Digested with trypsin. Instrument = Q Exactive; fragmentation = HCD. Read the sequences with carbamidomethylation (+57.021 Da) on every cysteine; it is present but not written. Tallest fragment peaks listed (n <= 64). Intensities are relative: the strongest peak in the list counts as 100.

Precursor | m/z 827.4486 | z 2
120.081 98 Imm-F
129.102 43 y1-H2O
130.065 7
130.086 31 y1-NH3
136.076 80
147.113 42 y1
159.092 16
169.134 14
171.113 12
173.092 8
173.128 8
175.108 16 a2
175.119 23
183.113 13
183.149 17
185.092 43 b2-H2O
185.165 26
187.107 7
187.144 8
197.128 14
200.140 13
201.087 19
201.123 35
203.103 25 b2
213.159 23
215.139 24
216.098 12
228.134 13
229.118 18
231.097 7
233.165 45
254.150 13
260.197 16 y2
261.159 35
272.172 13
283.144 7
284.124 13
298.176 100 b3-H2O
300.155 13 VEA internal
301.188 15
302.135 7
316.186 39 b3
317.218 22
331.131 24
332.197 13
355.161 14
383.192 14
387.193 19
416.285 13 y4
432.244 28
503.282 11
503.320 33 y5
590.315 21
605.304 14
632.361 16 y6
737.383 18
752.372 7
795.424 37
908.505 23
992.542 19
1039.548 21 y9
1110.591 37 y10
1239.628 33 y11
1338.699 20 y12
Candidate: TTLVEAM[Oxidation]LFESGVIK (90%)
Chemical formula: C74H124N16O24S | Precursor mass error: +7.9 ppm | Explained intensity: 43% | Backbone bonds with an ion: 10 of 14 | Observed mass: 1652.883 Da